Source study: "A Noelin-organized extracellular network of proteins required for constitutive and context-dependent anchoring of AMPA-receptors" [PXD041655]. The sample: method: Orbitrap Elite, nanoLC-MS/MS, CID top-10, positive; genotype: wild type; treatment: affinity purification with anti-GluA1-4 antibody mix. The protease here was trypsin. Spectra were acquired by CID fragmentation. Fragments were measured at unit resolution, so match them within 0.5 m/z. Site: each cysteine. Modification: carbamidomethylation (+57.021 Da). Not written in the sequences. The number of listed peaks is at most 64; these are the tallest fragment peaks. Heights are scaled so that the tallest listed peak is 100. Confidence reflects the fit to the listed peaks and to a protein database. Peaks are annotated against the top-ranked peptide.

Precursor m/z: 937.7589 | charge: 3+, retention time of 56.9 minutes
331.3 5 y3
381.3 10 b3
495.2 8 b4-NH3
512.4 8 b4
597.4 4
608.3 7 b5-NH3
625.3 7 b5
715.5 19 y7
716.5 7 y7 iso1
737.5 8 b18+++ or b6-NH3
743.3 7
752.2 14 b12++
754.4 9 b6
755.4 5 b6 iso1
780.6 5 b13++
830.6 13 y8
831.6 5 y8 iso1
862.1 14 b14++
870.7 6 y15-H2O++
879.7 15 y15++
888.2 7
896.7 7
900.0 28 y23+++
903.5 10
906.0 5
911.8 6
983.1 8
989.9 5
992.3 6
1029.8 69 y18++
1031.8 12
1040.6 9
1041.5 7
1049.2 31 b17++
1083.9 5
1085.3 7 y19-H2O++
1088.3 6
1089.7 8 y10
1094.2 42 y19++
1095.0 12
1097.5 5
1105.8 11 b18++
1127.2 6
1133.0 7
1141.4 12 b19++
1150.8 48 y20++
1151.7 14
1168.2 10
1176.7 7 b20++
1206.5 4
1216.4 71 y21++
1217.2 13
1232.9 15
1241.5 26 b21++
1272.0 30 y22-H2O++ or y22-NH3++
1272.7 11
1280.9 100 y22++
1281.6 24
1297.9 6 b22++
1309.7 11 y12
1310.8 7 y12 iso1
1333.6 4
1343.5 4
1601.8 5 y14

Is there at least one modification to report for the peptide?
No modification to report.

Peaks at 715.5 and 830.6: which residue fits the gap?
The residue mass of aspartate (D) is 115.0, which matches the gap of 115.1.

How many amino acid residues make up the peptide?
Peptide length = 24 residues.

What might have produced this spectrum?
NHEMLEGNERYEGYCVDLAAEIAK
ID confidence: 0.99